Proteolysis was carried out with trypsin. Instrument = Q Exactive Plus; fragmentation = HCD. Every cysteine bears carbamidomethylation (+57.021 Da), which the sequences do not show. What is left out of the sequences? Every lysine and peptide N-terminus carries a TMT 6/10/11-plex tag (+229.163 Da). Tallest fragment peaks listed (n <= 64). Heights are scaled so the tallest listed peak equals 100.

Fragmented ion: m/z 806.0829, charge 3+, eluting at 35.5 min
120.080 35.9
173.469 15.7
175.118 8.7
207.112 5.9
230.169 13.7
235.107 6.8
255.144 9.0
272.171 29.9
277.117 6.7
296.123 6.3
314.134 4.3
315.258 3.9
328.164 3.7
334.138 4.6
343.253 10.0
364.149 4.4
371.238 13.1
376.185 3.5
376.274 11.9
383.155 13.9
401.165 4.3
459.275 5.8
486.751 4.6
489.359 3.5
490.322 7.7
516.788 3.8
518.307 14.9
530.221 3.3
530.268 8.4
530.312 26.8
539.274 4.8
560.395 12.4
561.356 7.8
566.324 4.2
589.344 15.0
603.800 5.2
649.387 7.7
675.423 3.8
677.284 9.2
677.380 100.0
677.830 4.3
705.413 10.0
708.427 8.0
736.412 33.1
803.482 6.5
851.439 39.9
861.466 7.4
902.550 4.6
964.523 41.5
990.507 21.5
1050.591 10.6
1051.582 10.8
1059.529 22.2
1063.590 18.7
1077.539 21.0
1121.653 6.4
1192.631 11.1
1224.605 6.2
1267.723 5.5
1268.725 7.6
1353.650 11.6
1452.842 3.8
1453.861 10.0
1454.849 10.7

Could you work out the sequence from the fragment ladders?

The 3+ precursor at m/z 806.0829 corresponds to a neutral mass of 2415.227 Da.

We read the y series from the C-terminus, starting from water plus a proton (19.018):
y1 175.118: +156.100 = R
y2 272.171: +97.053 = P
y3 371.238: +99.067 = V
y4 518.307: +147.069 = F
y5 589.344: +71.037 = A
y6 736.412: +147.068 = F
y7 851.439: +115.027 = D
y8 964.523: +113.084 = L/I
y9 1063.590: +99.067 = V
y10 1192.631: +129.041 = E
Last y -> MH+ (whole peptide): 1223.60 = a gap of unknown composition

b ions read from the N-terminal end; the starting point is a proton (1.007):
b2 459.275: +458.268 = a gap that fits Q + T, after taking off the terminal +229.16 (order open)
b3 530.312: +71.037 = A
b4 677.380: +147.068 = F
b6 861.466: +184.086 = a gap that fits P + S (order open)
b7 990.507: +129.041 = E
b8 1077.539: +87.032 = S
b9 1224.605: +147.066 = F
b10 1353.650: +129.045 = E

The steps fix [458.268 Da]AF[184.086 Da]ESFEVLDFAFVPR, where a mass stands for residues that they leave open. I and L are not distinguished.

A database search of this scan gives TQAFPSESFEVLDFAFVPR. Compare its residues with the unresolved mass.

- (tmt)-TQ: calculated 458.269, observed 458.268
- PS: calculated 184.085, observed 184.086
The peptide's calculated mass is 2415.231 Da.

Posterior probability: 0.99
Peak assignments:
ion	m/z
y1 +R	175.118
y2 +P	272.171
y3 +V	371.238
y4 +F	518.307
y5 +A	589.344
y6 +F	736.412
y7 +D	851.439
y8 +L	964.523
y9 +V	1063.590
y10 +E	1192.631
b2 +TQ	459.275
b3 +A	530.312
b4 +F	677.380
b6 +PS	861.466
b7 +E	990.507
b8 +S	1077.539
b9 +F	1224.605
b10 +E	1353.650
y2-NH3	255.144
b8-H2O	1059.529
a4	649.387
int(SF-CO)	207.112
int(SF)	235.107
int(FE)	277.117
int(PSE-H2O)	296.123
int(PSE)	314.134
int(DFA)	334.138
int(ESF)	364.149
int(FEV)	376.185
int(PSES)	401.165
Imm-F	120.080
whole tag	230.169